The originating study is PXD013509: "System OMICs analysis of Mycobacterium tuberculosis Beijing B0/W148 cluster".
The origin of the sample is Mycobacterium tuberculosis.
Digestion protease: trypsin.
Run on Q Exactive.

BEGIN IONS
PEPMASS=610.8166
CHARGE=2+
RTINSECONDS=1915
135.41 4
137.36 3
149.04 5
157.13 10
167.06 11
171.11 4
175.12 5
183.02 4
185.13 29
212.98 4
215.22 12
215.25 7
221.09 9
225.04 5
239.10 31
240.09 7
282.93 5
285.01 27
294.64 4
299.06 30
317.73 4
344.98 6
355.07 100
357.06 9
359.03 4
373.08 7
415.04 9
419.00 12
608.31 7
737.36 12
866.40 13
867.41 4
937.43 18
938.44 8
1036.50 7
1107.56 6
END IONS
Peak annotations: a2 157.13; y1 175.12; b2 185.13; y5 608.31; y6 737.36; y7 866.40; y8 937.43; y9 1036.50; y10 1107.56
Ranked matches:
  IAVAEETAFNR, very high
Elemental formula: C53H85N15O18
Theoretical neutral mass: 1219.6197 Da
Mass error: -0.9 ppm
Explained intensity: 24%
Cleavages seen: 7 of 10
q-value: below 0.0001
Species: Mycobacterium tuberculosis
Observed mass: 1219.619 Da